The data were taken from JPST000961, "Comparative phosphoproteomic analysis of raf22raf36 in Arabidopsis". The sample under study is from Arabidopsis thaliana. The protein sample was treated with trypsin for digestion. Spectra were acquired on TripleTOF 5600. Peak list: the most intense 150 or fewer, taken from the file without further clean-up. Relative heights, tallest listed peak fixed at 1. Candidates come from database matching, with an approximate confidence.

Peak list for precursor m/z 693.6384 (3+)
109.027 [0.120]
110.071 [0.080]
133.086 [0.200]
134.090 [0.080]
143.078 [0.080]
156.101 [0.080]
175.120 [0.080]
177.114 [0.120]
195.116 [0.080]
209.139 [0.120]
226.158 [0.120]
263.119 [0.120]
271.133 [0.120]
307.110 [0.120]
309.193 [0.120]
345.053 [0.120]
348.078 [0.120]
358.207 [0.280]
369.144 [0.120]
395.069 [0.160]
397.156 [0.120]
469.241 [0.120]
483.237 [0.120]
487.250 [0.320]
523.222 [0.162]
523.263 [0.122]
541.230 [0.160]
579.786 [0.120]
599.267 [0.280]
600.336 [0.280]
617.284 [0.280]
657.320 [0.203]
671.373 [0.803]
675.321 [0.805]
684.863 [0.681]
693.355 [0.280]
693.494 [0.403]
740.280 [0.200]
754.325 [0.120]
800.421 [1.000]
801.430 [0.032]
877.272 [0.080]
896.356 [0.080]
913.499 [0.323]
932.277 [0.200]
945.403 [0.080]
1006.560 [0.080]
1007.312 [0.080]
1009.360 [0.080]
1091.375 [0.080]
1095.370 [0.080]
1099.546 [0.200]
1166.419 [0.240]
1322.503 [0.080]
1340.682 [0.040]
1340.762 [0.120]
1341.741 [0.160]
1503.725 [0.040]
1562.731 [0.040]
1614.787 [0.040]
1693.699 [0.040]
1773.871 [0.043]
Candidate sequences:
1. AAQDSVC[Glutathione]DAIEAIEGGPK (90%)
Elemental formula: C83H135N23O35S2
Calculated monoisotopic mass: 2077.8932 Da
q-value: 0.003
Precursor neutral mass: 2077.893 Da
Residues the ladder does not order: A1-V6, C7-D8, G15-K18
Annotated peaks:
- y4, 358.207
- y5, 487.250
- y6, 600.336
- y7, 671.373
- y8, 800.421
- y9, 913.499
- y12(2+), 754.325
- b8, 1095.370
- b9, 1166.419
- y5-H2O, 469.241
- b4-NH3, 369.144
- y8+i, 801.430